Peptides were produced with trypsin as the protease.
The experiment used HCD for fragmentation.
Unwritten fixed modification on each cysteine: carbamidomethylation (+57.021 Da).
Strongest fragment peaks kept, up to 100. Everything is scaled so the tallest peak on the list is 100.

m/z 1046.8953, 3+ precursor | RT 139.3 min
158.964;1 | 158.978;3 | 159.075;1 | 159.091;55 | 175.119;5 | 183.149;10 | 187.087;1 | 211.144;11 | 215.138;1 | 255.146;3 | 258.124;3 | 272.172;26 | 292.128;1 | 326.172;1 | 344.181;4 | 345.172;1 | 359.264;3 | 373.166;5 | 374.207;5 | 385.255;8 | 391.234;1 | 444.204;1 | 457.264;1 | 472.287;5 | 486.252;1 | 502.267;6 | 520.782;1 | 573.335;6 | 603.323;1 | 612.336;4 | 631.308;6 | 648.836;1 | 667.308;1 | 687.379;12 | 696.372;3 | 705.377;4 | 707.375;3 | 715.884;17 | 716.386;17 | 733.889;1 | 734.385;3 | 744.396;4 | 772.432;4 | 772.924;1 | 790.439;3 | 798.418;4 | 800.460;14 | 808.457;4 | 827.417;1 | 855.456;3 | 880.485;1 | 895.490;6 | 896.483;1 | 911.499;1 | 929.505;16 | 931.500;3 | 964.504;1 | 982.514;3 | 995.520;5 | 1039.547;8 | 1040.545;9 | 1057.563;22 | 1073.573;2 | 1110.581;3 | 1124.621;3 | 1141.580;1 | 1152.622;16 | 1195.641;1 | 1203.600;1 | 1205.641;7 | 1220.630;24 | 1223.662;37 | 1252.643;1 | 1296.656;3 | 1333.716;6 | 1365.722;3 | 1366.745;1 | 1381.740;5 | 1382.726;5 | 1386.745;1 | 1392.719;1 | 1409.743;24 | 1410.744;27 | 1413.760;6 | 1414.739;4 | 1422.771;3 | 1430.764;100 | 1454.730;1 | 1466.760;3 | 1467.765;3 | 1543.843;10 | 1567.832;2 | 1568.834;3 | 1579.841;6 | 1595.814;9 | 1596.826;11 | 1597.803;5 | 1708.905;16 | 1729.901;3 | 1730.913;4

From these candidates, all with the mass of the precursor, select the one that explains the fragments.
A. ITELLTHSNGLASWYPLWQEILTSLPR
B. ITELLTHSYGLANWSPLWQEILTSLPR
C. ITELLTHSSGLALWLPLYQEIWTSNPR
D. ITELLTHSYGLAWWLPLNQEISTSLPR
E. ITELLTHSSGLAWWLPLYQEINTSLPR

(E)

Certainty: 0.99
Fragment assignments: y1 175.119 | y2 272.172 | y3 385.255 | y4 472.287 | y5 573.335 | y6 687.379 | y7 800.460 | y8 929.505 | y9 1057.563 | y10 1220.630 | y11 1333.716 | y12 1430.764 | y12++ 715.884 | y13 1543.843 | y13++ 772.432 | y14 1729.901 | b2 215.138 | b3 344.181 | b4 457.264 | b7 808.457 | b8 895.490 | b9 982.514 | b10 1039.547 | b11 1152.622 | b12 1223.662 | b12++ 612.336 | b13 1409.743 | b13++ 705.377 | b14 1595.814 | b14++ 798.418 | b15 1708.905 | y2-NH3 255.146 | y8-H2O 911.499 | y9-NH3 1040.545 | y10-NH3 1203.600 | y12-NH3++ 707.375 | b3-H2O 326.172 | b7-H2O 790.439 | b9-H2O 964.504 | b12-H2O 1205.641 | b12-H2O++ 603.323 | b13-H2O++ 696.372 | a13 1381.740 | a14 1567.832 | internal LP-CO 183.149 | internal LP 211.144 | internal AW 258.124 | internal YQ 292.128 | internal WW-CO 345.172 | internal WW 373.166 | internal PLY 374.207 | internal AWW 444.204 | internal WWL 486.252 | internal PLYQ 502.267 | internal PLYQE 631.308 | internal PLYQEI 744.396 | immonium W 159.091 | y12++ M+1 716.386 | b13 M+1 1410.744 | a14 M+1 1568.834 | b14 M+1 1596.826 | y14 M+1 1730.913